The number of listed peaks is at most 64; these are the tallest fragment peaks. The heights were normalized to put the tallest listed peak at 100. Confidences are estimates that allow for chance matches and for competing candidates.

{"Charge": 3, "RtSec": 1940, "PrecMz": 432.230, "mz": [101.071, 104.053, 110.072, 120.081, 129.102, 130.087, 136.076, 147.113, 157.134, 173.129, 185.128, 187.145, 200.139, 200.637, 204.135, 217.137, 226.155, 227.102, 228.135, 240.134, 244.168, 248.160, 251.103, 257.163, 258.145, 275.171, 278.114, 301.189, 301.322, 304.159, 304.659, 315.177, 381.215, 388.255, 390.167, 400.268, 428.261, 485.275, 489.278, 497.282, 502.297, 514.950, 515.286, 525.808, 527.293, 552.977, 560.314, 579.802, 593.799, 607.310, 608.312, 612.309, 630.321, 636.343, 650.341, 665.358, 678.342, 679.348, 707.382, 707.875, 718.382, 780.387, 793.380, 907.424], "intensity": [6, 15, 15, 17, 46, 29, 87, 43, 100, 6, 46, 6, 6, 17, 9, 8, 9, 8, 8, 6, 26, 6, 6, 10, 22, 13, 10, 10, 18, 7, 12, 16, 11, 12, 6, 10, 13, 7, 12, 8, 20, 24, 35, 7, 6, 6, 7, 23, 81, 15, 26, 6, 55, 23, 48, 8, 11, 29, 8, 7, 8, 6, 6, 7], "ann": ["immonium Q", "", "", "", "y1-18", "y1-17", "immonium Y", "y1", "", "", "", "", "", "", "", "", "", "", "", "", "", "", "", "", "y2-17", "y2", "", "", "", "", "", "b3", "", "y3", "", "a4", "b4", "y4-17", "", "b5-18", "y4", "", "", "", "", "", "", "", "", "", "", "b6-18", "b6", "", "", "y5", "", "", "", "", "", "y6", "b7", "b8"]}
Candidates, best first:
#1 GRTLSDYNIQK - very high, 99%
Modified residues: none
Elemental formula: C55H91N17O19
Calculated monoisotopic mass: 1293.6677 Da
Backbone bonds with an ion: 8 of 10
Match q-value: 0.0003
Precursor neutral mass: 1293.668 Da
Cleavage: one end was not made by the enzyme
Stretches of unproven order: G1-T3

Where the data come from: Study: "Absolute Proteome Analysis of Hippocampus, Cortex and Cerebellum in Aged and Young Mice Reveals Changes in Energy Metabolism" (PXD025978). Derived from Mus musculus. The sample: strain: C57BL/10J; extract: SDS lysate, MED FASP LysC and trypsin digest. The proteins had been digested by trypsin. Setup: Q Exactive HF, HCD.